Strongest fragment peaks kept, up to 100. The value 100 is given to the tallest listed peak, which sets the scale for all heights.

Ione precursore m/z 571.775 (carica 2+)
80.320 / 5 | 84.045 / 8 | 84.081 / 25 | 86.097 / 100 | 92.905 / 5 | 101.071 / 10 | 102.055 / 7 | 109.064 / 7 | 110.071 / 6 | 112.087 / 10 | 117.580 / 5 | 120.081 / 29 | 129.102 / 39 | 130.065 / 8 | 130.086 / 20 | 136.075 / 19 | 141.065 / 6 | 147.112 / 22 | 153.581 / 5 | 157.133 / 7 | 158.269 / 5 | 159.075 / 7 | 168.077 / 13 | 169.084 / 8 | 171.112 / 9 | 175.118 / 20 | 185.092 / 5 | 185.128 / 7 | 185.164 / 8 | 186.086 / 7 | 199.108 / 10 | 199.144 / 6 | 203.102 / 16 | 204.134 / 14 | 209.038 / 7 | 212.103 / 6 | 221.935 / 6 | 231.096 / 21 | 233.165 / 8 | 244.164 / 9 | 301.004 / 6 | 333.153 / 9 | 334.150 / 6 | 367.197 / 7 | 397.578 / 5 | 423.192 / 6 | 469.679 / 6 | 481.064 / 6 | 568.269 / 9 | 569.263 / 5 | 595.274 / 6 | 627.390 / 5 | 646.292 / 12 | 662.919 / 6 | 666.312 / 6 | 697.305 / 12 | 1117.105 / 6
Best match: QGFIEGGSYGK
Estimated confidence: 99%
Mods: none
Molecular formula: C51H75N13O17
Share of listed intensity explained: 54%
Cleavages seen: 7 of 10
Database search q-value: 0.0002
Organism: Nitrospira moscoviensis
Observed mass: 1141.535 Da
Peaks accounted for:
84.045: Imm-E-H2O
84.081: Imm-K-NH3
86.097: Imm-L/I
101.071: a1
102.055: Imm-E
120.081: Imm-F
129.102: y1-H2O
130.086: y1-NH3
136.075: Imm-Y
147.112: y1
168.077: b2-H2O
186.086: b2
204.134: y2
333.153: b3
367.197: y3
568.269: y6
697.305: y7

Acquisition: The sample was sourced from Nitrospira moscoviensis. Digestion enzyme: trypsin. Mass spectrometer: Q Exactive.